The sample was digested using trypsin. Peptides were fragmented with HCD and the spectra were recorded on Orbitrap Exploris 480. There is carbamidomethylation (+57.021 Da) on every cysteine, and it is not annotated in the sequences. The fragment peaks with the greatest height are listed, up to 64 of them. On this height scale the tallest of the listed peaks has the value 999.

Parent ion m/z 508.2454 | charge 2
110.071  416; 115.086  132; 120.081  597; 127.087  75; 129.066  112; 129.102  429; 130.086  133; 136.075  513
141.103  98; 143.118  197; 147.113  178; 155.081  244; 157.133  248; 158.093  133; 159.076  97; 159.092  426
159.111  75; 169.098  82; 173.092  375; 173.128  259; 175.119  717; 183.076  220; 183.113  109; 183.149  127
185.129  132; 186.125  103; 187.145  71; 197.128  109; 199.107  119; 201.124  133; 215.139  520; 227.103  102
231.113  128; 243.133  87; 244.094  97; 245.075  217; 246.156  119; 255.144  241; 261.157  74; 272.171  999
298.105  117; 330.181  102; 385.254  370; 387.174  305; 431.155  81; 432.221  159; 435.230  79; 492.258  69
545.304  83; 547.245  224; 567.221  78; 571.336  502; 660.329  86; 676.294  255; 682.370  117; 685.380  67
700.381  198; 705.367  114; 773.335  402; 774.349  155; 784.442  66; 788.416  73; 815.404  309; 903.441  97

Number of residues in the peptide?
It has 8 residues.

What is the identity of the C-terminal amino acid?
That is arginine (R).

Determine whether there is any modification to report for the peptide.
No reportable modification.

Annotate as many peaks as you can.
175.119: y1, 272.171: y2, 385.254: y3, 571.336: y4, 700.381: y5, 815.404: y6, 158.093: y1-NH3, 255.144: y2-NH3, 682.370: y5-H2O, 183.076: b2-H2O, 298.105: b3-H2O, 173.092: a2, 431.155: internal DEW, 159.092: imm W

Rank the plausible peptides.
EADEWIPR (99%)

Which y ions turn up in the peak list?
y1, y2, y3, y4, y5 and y6.

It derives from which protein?
Dual-specificity RNA pseudouridine synthase RluF (rsuA1, Q1LNG1), residues 374 to 381.

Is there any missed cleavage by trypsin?
The peptide contains none.

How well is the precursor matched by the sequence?
The computed m/z is 508.2458; the error is therefore -0.8 ppm.